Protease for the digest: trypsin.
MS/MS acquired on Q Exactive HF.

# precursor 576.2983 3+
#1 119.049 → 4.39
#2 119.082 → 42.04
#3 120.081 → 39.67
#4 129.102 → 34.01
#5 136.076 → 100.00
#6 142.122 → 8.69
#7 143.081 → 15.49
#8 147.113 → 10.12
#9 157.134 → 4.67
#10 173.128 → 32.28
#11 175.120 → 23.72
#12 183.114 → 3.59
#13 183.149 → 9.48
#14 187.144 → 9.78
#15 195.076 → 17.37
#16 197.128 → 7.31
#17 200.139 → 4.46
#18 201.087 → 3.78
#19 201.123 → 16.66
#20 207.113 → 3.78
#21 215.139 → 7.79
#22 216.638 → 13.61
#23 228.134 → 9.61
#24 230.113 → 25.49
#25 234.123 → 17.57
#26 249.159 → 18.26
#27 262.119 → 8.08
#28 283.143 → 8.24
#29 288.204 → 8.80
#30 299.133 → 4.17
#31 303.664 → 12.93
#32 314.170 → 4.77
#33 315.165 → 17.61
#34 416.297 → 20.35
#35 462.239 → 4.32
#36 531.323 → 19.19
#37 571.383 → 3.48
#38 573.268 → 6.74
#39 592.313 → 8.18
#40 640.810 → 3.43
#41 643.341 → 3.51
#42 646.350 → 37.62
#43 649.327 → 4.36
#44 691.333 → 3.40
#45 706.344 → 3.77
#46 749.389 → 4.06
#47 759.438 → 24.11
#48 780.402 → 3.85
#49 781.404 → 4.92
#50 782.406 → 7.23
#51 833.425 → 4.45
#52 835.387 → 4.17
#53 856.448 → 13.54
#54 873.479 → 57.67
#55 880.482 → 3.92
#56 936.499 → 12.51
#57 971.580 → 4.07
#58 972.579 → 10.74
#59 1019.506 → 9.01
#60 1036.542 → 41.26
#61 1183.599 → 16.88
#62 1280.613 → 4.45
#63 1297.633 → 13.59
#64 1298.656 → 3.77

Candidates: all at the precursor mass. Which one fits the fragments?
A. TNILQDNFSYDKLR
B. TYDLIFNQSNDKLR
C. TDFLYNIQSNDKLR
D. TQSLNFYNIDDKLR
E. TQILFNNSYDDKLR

D, namely TQSLNFYNIDDKLR. Matching b and y ions: 4 for A, 4 for B, 4 for C, 15 for D and 7 for E.

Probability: 99%
Annotation: 120.081 (imm F); 136.076 (imm Y); 173.128 (int(SL-CO)); 175.120 (y1); 183.114 (int(SL-H2O)); 200.139 (y3-NH3²⁺); 201.123 (int(SL)); 228.134 (int(LN)); 230.113 (b2); 234.123 (int(NF-CO)); 262.119 (int(NF)); 288.204 (y2); 299.133 (b3-H2O); 315.165 (y5-NH3²⁺); 416.297 (y3); 531.323 (y4); 592.313 (y9²⁺); 640.810 (y10-NH3²⁺); 646.350 (y5); 649.327 (y10²⁺); 691.333 (b6); 749.389 (y12²⁺); 759.438 (y6); 856.448 (y7-NH3); 873.479 (y7); 1019.506 (y8-NH3); 1036.542 (y8); 1183.599 (y9); 1280.613 (y10-NH3); 1297.633 (y10)